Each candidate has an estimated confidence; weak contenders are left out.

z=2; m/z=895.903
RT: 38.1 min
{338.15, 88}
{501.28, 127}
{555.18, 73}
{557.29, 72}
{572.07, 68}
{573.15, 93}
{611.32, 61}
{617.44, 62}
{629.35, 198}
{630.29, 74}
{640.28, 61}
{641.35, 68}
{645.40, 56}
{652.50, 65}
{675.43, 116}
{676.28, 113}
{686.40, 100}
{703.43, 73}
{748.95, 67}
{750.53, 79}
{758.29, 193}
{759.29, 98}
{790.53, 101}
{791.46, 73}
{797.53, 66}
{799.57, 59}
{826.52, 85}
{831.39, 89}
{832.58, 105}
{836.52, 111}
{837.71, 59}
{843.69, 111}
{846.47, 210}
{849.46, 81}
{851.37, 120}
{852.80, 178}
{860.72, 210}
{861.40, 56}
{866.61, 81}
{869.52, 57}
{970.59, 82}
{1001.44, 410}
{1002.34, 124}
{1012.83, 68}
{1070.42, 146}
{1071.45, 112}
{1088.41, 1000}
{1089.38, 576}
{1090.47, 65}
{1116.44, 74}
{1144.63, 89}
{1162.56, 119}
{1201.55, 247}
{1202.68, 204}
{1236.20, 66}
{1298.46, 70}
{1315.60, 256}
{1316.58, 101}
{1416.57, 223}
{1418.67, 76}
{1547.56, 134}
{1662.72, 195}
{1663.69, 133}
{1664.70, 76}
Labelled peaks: 338.15 [y2], 501.28 [y3], 629.35 [y4], 758.29 [y5], 1001.44 [y7], 1088.41 [y8], 1201.55 [y9], 1315.60 [y10], 1416.57 [y11], 1547.56 [y12], 1662.72 [y13], 703.43 [b6], 1162.56 [b10], 611.32 [y4-H2O], 869.52 [y6-H2O], 1070.42 [y8-H2O], 573.15 [b5-NH3], 686.40 [b6-NH3], 675.43 [a6], 630.29 [y4 M+1], 759.29 [y5 M+1], 1002.34 [y7 M+1], 1089.38 [y8 M+1], 1202.68 [y9 M+1], 1316.58 [y10 M+1], 1663.69 [y13 M+1]
Proposed peptide: KDMTNLSNEEQYYR
Estimated confidence: 99%
Mods: none
Calculated monoisotopic mass: 1789.7941 Da
Share of listed intensity explained: 61%
Bond coverage: 11 of 13
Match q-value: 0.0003
Protein match: Flagellar attachment zone protein 1 conserved domain-containing protein (TCDM_05004, V5AZQ0)
Location: 1146-1159
Organism: Trypanosoma cruzi

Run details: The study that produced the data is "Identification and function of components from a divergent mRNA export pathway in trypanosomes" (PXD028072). Source species: Trypanosoma cruzi Dm28c. Recorded for this sample: strain: Dm28c; genotype: wild type. Digestion: trypsin. The mass spectrometer used for acquisition was LTQ Orbitrap XL ETD. Fragments were measured at unit resolution, so match them within 0.5 m/z.